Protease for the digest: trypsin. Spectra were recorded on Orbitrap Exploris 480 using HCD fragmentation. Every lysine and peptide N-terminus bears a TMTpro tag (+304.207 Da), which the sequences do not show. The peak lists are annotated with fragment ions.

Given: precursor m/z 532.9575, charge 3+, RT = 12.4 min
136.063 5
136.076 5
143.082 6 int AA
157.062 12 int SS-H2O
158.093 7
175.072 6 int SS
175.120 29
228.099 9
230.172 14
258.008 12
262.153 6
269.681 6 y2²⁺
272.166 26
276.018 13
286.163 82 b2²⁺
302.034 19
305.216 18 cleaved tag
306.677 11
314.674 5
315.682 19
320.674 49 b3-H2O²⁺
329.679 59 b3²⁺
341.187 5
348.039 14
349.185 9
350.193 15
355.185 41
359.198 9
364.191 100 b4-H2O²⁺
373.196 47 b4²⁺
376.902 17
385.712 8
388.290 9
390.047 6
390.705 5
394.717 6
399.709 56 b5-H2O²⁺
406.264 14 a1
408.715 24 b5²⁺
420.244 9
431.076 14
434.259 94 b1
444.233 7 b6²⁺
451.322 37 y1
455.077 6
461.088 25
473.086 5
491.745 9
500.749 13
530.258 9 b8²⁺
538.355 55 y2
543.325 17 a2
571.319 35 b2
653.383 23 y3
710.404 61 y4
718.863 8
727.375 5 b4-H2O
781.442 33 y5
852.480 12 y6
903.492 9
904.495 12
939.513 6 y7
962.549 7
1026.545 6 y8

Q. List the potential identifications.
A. EHSSAAGDSK
Probability: 99%

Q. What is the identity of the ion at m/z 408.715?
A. It is b5²⁺ at m/z 408.715: the first 5 residues (EHSSA), charge 2+.

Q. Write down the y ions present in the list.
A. y1, y2, y3, y4, y5, y6, y7 and y8.

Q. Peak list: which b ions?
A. b1, b2, b3, b4, b5, b6 and b8.